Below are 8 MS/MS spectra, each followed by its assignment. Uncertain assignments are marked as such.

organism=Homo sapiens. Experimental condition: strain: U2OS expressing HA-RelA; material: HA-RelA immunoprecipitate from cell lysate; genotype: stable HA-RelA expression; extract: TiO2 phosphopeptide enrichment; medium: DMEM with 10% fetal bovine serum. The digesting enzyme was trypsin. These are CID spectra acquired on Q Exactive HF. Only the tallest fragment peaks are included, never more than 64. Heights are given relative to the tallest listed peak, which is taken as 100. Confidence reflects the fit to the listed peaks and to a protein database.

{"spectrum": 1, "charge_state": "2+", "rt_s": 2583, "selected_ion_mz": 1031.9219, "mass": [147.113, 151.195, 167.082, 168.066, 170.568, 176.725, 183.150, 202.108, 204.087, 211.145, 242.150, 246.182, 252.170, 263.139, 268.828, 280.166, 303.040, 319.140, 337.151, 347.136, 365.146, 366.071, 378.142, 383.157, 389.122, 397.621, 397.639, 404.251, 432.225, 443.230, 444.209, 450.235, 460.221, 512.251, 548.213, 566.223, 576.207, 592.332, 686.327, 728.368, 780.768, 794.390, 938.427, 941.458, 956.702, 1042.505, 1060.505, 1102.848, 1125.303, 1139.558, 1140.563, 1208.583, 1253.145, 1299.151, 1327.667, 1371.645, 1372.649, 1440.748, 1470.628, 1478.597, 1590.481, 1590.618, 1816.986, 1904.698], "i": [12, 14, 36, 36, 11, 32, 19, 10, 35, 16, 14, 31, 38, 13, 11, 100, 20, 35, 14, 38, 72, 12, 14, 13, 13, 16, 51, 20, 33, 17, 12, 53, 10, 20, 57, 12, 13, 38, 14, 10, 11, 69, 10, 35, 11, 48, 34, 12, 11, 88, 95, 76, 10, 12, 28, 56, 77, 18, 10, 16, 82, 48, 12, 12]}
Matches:
#1 ESS(+79.97)PLYS(+79.97)PTFSDSTSAVK [high, 85%]
#2 ES(+79.97)SPLYS(+79.97)PTFSDSTSAVK [very low, 15%]
The doubt is over which residue is modified.
Fragment ions (first sequence): 147.113 y1 | 246.182 y2 | 404.251 y4 | 592.332 y6 | 794.390 y8 | 941.458 y9 | 1042.505 y10 | 1139.558 y11 | 1208.583 y12-H3PO4 | 1371.645 y13-H3PO4 | 686.327 y13-H3PO4++ | 366.071 b3-H2O | 383.157 b4-H3PO4 | 576.207 b5-H2O | 378.142 int(S(+79.97)PL) | 1140.563 y11 13C | 1372.649 y13-H3PO4 13C

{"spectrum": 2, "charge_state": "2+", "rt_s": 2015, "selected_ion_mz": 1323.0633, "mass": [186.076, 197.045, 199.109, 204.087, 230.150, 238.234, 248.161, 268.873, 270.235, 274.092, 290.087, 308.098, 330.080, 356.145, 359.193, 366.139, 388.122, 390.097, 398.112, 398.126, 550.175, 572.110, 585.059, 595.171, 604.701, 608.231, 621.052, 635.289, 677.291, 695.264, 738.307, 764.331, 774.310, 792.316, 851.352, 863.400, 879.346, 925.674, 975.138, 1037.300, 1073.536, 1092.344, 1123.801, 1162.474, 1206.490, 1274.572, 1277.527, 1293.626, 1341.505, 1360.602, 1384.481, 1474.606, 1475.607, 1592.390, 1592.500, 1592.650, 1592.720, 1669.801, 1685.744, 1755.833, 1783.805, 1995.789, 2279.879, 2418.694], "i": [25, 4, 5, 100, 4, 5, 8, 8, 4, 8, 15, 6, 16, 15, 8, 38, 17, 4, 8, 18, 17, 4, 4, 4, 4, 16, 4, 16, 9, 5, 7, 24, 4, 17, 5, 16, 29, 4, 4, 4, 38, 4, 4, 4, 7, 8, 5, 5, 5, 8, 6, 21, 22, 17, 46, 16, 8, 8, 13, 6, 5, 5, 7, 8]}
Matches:
#1 (+42.01)-AAPEEHDSPTEAS(+79.97)QPIVEEEETK [high, 90%]
Fragment ions: 248.161 y2 | 635.289 y5 | 764.331 y6 | 863.400 y7 | 1073.536 y9 | 677.291 b6 | 792.316 b7 | 879.346 b8 | 1206.490 b11 | 1277.527 b12 | 230.150 y2-H2O | 359.193 y3-H2O | 1755.833 y16-H3PO4 | 774.310 b7-H2O | 1474.606 b14-H3PO4 | 1783.805 b17-H3PO4 | 851.352 a8 | 356.145 int(PEE) | 608.231 int(PEEHD) | 695.264 int(PEEHDS) | 1475.607 b14-H3PO4 13C

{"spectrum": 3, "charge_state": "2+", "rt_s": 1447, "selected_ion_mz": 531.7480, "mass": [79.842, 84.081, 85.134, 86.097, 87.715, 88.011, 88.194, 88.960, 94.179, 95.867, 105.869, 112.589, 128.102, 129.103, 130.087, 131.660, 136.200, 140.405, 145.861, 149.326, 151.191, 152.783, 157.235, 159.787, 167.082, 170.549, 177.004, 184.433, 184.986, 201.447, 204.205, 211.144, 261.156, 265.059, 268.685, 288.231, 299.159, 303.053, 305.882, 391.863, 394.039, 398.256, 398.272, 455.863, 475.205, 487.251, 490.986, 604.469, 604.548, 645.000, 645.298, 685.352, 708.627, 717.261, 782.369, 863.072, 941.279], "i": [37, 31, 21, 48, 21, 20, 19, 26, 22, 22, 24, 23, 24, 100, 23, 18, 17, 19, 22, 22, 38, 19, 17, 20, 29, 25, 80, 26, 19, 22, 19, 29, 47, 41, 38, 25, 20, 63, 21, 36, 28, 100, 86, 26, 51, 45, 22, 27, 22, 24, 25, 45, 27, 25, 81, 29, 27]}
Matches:
#1 LPS(+79.97)PTPENK [very high, 99%]
Fragment ions: 261.156 y2 | 487.251 y4 | 685.352 y6 | 475.205 y8++ | 211.144 b2 | 129.103 y1-H2O | 130.087 y1-NH3 | 84.081 imm(K-NH3) | 86.097 imm(L/I)

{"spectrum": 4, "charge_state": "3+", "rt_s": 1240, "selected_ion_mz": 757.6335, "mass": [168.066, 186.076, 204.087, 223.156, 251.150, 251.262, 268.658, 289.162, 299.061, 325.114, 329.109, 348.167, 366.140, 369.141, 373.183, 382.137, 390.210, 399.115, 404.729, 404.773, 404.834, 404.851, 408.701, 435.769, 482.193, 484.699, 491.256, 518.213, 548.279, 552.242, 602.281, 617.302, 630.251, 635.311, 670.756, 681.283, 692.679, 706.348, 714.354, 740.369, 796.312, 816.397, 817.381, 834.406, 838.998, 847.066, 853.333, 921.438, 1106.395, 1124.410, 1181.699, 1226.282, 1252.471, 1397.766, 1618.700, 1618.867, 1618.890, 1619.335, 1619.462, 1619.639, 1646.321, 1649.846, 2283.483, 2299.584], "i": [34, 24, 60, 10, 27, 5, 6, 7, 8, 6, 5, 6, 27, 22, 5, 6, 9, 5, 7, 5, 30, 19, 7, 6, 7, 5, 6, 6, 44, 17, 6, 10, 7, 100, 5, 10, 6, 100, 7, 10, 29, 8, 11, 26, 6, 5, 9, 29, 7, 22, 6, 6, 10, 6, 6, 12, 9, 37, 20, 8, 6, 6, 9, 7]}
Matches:
#1 HLDGEEDGSS(+79.97)DQSQASGTTGGR [low, 50%]
#2 HLDGEEDGS(+79.97)SDQSQASGTTGGR [low, 50%]
The doubt is over which residue is modified.
Fragment ions (first sequence): 289.162 y3 | 390.210 y4 | 491.256 y5 | 548.279 y6 | 635.311 y7 | 706.348 y8 | 834.406 y9 | 921.438 y10 | 251.150 b2 | 552.242 b5 | 681.283 b6 | 796.312 b7 | 853.333 b8 | 373.183 y4-NH3 | 617.302 y7-H2O | 816.397 y9-H2O | 817.381 y9-NH3 | 408.701 y9-H2O++ | 348.167 b3-H2O | 1124.410 b11-H3PO4 | 1252.471 b12-H3PO4 | 223.156 a2

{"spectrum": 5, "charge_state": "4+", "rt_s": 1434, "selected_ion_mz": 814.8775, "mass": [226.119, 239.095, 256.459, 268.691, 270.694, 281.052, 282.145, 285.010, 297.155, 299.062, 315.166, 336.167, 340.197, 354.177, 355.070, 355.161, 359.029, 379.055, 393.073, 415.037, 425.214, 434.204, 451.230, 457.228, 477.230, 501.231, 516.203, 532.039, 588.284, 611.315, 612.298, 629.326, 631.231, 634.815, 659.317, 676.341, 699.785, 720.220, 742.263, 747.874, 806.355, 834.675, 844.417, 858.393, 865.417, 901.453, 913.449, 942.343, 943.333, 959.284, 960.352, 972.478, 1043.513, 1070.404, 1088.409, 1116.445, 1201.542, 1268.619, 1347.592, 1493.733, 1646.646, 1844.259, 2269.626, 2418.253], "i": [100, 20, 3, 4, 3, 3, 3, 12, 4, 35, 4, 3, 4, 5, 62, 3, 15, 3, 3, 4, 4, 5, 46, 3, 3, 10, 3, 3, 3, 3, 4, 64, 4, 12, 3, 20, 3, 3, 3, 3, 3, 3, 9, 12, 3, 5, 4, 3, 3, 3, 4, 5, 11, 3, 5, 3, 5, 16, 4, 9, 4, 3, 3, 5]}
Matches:
#1 DGGGENTEEAQPQPQPQPQPQAQSQPPSSNK [high, 90%]
Fragment ions: 629.326 y6 | 315.166 y6++ | 844.417 y8 | 972.478 y9 | 1043.513 y10 | 1268.619 y12 | 634.815 y12++ | 1493.733 y14 | 631.231 b7 | 960.352 b10 | 1088.409 b11 | 611.315 y6-H2O | 612.298 y6-NH3 | 742.263 b8-H2O | 942.343 b10-H2O | 943.333 b10-NH3 | 1070.404 b11-H2O | 282.145 int(PPS) | 297.155 int(AQP) | 354.177 int(QPQ) | 425.214 int(AQPQ) | 451.230 int(QPQP) | 676.341 int(PQPQPQ)

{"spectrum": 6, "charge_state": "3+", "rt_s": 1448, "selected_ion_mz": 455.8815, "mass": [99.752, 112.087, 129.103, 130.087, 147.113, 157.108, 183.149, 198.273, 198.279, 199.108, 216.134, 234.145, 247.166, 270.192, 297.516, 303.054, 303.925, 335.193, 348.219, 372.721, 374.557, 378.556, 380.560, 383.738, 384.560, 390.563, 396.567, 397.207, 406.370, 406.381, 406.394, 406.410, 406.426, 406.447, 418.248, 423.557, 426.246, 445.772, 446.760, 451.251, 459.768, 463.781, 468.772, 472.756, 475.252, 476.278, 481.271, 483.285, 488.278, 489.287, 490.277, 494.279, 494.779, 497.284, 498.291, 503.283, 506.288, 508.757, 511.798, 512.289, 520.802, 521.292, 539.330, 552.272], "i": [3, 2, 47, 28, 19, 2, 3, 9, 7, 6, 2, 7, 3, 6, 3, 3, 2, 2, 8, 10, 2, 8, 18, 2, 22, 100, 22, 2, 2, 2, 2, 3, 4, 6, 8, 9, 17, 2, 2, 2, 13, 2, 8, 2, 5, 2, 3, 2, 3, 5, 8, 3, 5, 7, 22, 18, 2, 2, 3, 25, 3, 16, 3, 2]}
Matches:
#1 RLSS(+79.97)LRAS(+79.97)TSK [moderate, 65%]
#2 RLS(+79.97)SLRAS(+79.97)TSK [very low, 25%]
The doubt is over which residue is modified.
Fragment ions (first sequence): 147.113 y1 | 234.145 y2 | 335.193 y3 | 270.192 b2 | 397.207 b6++ | 129.103 y1-H2O | 130.087 y1-NH3 | 216.134 y2-H2O | 475.252 y5-H3PO4 | 372.721 y7-H3PO4++ | 426.246 b4-H3PO4 | 539.330 b5-H3PO4 | 348.219 b6-H3PO4++ | 383.738 b7-H3PO4++ | 112.087 imm(R-NH3)

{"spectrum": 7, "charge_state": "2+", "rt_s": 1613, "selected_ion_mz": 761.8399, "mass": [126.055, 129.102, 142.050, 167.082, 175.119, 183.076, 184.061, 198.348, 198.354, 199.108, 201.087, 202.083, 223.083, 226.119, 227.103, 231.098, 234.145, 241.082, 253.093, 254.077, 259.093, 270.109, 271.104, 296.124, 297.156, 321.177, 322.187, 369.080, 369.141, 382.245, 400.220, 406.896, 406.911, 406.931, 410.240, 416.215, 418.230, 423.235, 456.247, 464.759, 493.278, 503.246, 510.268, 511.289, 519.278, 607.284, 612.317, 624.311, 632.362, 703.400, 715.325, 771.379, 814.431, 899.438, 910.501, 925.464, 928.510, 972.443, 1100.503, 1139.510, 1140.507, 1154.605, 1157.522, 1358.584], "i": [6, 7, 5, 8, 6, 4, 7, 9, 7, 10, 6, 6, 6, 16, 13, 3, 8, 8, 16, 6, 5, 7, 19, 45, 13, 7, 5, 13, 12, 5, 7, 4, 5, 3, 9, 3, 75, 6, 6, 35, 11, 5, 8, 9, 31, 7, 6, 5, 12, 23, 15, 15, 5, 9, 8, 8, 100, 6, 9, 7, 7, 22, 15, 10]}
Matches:
#1 NSS(+79.97)PEPQALTPSSK [high, 90%]
Fragment ions: 234.145 y2 | 321.177 y3 | 418.230 y4 | 519.278 y5 | 632.362 y6 | 703.400 y7 | 928.510 y9 | 464.759 y9++ | 1154.605 y11 | 202.083 b2 | 369.080 b3 | 129.102 y1-H2O | 400.220 y4-H2O | 814.431 y8-NH3 | 910.501 y9-H2O | 456.247 y9-NH3++ | 612.317 y12-H3PO4++ | 271.104 b3-H3PO4 | 199.108 int(TP) | 226.119 int(PQ) | 227.103 int(PE) | 297.156 int(PQA) | 410.240 int(PQAL) | 511.289 int(PQALT)

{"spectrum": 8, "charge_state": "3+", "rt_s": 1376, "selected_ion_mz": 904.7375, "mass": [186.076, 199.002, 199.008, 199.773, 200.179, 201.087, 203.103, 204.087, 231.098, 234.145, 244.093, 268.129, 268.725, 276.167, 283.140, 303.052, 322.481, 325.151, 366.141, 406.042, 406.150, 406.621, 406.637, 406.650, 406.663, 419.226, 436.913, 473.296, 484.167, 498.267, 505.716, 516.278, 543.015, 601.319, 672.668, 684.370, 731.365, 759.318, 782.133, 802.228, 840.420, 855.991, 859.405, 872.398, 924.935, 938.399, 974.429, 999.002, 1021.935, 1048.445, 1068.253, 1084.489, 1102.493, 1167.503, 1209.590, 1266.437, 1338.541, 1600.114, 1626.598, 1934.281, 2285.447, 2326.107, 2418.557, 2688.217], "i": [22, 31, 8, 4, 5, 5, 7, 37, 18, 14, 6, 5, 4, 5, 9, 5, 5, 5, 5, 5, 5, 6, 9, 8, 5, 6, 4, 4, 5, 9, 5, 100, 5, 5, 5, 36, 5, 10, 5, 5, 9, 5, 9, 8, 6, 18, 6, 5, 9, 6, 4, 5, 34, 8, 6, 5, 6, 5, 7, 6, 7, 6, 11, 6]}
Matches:
#1 TEIKEEEDQPSTSATQSS(+79.97)PAPGQSK [moderate, 70%]
#2 TEIKEEEDQPSTSATQS(+79.97)SPAPGQSK [very low, 20%]
The doubt is over which residue is modified.
Fragment ions (first sequence): 234.145 y2 | 419.226 y4 | 516.278 y5 | 684.370 y7 | 938.399 y9 | 1167.503 y11 | 231.098 b2 | 601.319 b5 | 859.405 b7 | 974.429 b8 | 1102.493 b9 | 498.267 y5-H2O | 840.420 y9-H3PO4 | 1048.445 y10-H2O | 1084.489 b9-H2O | 203.103 a2 | 244.093 int(DQ) | 283.140 int(PGQ)